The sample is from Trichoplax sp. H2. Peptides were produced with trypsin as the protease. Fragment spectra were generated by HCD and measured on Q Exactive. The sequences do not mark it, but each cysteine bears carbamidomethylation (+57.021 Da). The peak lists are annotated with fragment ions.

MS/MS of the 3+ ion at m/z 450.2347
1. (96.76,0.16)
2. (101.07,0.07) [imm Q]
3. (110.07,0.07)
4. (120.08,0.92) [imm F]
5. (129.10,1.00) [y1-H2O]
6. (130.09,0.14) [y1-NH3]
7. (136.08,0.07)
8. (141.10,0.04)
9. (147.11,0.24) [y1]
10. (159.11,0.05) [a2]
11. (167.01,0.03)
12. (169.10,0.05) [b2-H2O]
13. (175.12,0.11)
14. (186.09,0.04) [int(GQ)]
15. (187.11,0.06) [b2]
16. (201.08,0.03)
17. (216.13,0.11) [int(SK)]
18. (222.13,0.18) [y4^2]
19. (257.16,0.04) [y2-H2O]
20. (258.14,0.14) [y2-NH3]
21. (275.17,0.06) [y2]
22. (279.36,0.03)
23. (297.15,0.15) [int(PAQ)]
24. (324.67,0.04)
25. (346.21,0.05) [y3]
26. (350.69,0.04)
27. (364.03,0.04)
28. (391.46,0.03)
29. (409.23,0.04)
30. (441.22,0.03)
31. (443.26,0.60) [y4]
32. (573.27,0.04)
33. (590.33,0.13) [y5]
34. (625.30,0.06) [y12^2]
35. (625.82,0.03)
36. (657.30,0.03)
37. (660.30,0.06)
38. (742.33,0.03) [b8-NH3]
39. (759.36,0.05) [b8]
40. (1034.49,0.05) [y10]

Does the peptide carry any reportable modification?
No, there is none to report.

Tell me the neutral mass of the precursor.
1347.682 Da, the result of (m/z minus 1.00728) times 3.

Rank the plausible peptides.
VSKDGSGQFPAQK, probability 0.99

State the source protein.
GST C-terminal domain-containing protein (TRIADDRAFT_56970, B3RX26, Trichoplax adhaerens), residues 19 to 31; it is shared, with other genes numbering 2.

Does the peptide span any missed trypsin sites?
1, namely after K3.